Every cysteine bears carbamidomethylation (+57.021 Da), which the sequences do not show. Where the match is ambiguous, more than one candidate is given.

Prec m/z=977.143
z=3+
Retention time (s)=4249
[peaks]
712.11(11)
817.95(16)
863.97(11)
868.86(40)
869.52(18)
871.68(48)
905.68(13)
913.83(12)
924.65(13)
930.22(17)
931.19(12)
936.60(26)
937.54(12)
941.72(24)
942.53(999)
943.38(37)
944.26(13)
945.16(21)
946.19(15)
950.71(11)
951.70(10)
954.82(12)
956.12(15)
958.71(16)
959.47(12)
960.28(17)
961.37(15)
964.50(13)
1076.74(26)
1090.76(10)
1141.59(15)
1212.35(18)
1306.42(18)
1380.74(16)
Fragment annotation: nothing assigned
First choice: unidentified
Precursor neutral mass: 2928.407 Da

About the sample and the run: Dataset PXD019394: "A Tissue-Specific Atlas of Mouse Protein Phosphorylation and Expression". The sample was sourced from Mus musculus. The sample: run type: fraction series; material: brain; extract: whole proteome, in-gel tryptic digest; fraction: 1. Enzyme: trypsin. The instrument was LTQ Orbitrap, and the fragmentation method was CID. Low-resolution MS/MS; allow 0.5 m/z on fragment masses.